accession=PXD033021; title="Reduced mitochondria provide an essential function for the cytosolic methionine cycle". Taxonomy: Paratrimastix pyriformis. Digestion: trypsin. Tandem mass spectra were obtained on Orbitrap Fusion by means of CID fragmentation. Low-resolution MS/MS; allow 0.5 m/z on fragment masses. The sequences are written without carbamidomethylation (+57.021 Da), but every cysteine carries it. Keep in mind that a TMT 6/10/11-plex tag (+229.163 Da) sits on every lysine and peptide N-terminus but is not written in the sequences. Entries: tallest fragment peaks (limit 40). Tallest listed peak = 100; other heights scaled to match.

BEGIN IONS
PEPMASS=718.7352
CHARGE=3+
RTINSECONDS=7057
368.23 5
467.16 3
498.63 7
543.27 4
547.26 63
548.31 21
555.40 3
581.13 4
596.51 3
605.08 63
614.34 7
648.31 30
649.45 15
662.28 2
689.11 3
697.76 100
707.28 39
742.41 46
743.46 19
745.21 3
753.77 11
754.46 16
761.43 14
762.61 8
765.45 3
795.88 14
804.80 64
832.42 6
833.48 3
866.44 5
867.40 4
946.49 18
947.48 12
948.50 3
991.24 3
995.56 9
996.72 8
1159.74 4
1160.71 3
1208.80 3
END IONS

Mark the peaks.
b12++ 697.76
b14++ 804.80
y4+ 547.26
b10++ 605.08
b5+ 742.41
y13++ 707.28
y5+ 648.31
y4+ isotope 548.31
b5+ isotope 743.46
y8+ 946.49
y5+ isotope 649.45
b14-H2O++ or b14-NH3++ 795.88
y6+ 761.43
y8+ isotope 947.48
b13++ 753.77
b8+ 995.56
y6+ isotope 762.61
b8+ isotope 996.72
b4+ 614.34
y7+ 832.42
b3+ 543.27
y10+ 1159.74
y7+ isotope 833.48
b10+ 1208.80
b9++ 555.40
y10+ isotope 1160.71

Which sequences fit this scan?
ELAAQPGVNVNALTPQFR (prob. 0.99)